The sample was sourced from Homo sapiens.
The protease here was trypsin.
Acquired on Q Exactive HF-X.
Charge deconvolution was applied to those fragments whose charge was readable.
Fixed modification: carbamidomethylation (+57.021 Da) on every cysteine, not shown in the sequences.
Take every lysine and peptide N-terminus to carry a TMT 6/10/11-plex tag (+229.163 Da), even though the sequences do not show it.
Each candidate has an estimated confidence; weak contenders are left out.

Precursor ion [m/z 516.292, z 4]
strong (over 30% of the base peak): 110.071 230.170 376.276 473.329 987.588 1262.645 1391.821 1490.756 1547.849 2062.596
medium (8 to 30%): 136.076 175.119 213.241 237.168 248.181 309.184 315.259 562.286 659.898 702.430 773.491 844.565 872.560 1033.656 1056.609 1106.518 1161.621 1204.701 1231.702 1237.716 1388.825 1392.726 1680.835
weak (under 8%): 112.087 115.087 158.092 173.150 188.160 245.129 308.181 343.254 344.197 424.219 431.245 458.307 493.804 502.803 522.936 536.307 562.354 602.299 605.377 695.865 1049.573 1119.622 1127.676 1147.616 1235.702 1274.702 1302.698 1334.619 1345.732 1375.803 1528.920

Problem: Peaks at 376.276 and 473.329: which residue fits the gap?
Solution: With a residue mass of 97.053, proline (P) matches the gap of 97.053.

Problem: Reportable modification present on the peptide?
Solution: No modifications to list.

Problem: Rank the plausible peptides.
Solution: EKGVDCDIDVPK 99%

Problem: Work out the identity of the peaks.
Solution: 230.170 cleaved tag | 237.168 y(2)^2+ | 376.276 y(1) | 473.329 y(2) | 773.491 b(3) | 844.565 a(4) | 872.560 b(4) | 987.588 b(5) | 1119.622 a(6) | 1147.616 b(6) | 1262.645 b(7) | 1490.756 b(9)

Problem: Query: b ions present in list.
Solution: b3, b4, b5, b6, b7 and b9.

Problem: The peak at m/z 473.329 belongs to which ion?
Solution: The peak at m/z 473.329 is y(2): the last 2 residues (PK), charge 1+.

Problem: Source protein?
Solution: Tyrosine-protein phosphatase non-receptor type 11 (PTPN11, Q06124), residues 481 to 492.